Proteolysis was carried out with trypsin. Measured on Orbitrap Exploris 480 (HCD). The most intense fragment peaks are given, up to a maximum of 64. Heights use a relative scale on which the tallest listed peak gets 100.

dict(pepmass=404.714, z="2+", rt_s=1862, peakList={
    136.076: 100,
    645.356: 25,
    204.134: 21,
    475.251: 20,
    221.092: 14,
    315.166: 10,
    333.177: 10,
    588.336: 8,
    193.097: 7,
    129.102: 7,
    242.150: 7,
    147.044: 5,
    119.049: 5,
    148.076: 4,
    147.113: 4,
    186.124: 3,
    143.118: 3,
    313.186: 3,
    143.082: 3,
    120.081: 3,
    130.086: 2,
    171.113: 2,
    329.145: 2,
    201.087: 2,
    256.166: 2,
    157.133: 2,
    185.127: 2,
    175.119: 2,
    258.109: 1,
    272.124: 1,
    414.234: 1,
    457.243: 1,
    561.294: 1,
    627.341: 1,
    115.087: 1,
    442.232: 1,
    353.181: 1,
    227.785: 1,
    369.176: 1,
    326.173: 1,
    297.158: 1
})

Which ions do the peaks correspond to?
y1 +K = 147.11, y2 +G = 204.13, y3 +E = 333.18, y5 +AA = 475.25, y6 +L = 588.34, y7 +G = 645.36, b2 +YG = 221.09, y1-18 = 129.10, y1-17 = 130.09, y2-18 = 186.12, y3-18 = 315.17, y5-18 = 457.24, y7-18 = 627.34, a2 = 193.10, AA-28 internal = 115.09, AA internal = 143.08, GL-28 internal = 143.12, LA-28 internal = 157.13, GL internal = 171.11, LA internal = 185.13, AE internal = 201.09, GLA internal = 242.15, LAA internal = 256.17, AEG internal = 258.11, AAE internal = 272.12, GLAA internal = 313.19, AAEG internal = 329.15, imm Y = 136.08

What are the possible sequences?
* YGLAAEGK (0.99)

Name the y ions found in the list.
y1, y2, y3, y5, y6 and y7.